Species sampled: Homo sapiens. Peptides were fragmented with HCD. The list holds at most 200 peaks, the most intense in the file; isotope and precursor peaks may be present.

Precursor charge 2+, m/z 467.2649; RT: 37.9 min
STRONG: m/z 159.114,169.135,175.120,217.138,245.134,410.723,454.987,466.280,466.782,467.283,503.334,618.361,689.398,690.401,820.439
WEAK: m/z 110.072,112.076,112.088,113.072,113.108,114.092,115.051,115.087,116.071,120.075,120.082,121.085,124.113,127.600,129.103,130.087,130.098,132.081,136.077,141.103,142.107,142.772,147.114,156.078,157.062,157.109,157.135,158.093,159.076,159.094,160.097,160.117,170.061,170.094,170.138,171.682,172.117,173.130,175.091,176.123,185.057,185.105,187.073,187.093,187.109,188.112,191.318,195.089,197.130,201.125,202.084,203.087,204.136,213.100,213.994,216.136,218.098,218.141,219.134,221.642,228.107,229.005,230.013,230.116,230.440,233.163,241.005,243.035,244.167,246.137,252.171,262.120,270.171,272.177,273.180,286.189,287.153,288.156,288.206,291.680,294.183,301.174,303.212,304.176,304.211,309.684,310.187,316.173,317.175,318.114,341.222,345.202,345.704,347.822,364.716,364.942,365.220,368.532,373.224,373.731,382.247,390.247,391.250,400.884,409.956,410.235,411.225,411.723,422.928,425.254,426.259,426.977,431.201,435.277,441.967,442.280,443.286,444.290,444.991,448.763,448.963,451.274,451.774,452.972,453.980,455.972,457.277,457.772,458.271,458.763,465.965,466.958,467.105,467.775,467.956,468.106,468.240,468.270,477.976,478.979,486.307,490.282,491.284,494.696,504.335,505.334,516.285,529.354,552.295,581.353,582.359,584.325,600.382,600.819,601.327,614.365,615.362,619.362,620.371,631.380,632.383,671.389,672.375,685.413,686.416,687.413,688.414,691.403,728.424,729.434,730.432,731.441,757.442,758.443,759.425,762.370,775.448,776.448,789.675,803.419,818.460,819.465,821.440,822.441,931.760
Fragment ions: imm. R-NH3 112.088 | y1-H2O 157.109 | y1-NH3 158.093 | internal AD-CO 159.076 | internal IS-CO 173.130 | internal MA-CO 175.091 | y1 175.120 | y1+i 176.123 | internal AD 187.073 | internal IS 201.125 | internal MA 203.087 | internal SK 216.136 | a2 217.138 | a2+i 218.141 | b2 245.134 | b2+i 246.137 | y4^2 252.171 | y2-NH3 286.189 | y5-NH3^2 301.174 | y2 303.212 | y5^2 309.684 | y5^2+i 310.187 | b3 316.173 | b3+i 317.175 | internal MAD 318.114 | y6^2 345.202 | y6^2+i 345.704 | y3-NH3 373.224 | y3 390.247 | y3+i 391.250 | y7^2 410.723 | y7^2+i 411.225 | y7^2+2i 411.723 | b4 431.201 | y4-NH3 486.307 | y4 503.334 | y4+i 504.335 | y4+2i 505.334 | y5 618.361 | y5+i 619.362 | y5+2i 620.371 | y6-H2O 671.389 | y6-NH3 672.375 | y6 689.398 | y6+i 690.401 | y6+2i 691.403 | y7-NH3 803.419 | y7 820.439 | y7+i 821.440 | y7+2i 822.441
What it could be:
- LMADISKR (confidence 99%)
Molecular formula: C39H72N12O12S
Theoretical neutral mass: 932.5113 Da
Mass error: +4.2 ppm
Matched intensity: 42%
Bonds covered: 7 of 7
Measured neutral mass: 932.515 Da
Residues the ladder does not order: none